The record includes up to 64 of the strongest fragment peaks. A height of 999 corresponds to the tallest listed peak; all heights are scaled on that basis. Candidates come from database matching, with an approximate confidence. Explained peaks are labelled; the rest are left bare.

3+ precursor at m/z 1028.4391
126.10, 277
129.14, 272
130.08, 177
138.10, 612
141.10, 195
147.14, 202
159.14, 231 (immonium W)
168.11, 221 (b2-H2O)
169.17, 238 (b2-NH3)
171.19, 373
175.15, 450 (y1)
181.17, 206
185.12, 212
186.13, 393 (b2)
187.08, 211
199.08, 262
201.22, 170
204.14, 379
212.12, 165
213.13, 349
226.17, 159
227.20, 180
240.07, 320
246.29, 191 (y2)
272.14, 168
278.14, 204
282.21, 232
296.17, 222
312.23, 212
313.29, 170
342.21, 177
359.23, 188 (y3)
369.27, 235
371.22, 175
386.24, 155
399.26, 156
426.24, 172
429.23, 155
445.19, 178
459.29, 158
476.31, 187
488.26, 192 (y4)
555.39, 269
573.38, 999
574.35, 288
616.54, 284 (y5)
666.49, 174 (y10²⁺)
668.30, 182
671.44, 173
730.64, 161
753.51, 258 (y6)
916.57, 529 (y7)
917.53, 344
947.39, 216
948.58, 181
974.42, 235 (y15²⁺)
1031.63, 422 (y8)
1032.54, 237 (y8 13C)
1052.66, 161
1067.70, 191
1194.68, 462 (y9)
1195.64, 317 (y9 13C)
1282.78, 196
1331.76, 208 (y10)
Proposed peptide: ANPTT[+79.9663]GSLEWLEEDEHYDYHQEIAR
Estimated confidence: 40%
Runners-up: ANPTTGS[+79.9663]LEWLEEDEHYDYHQEIAR, 30%; ANPT[+79.9663]TGSLEWLEEDEHYDYHQEIAR, 25%
Positional isomers that this scan does not fully resolve.
Organism: Mus musculus

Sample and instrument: The sample originates from Mus musculus. Recorded on Orbitrap Fusion Lumos. MS2 resolution: low (0.5 m/z tolerance).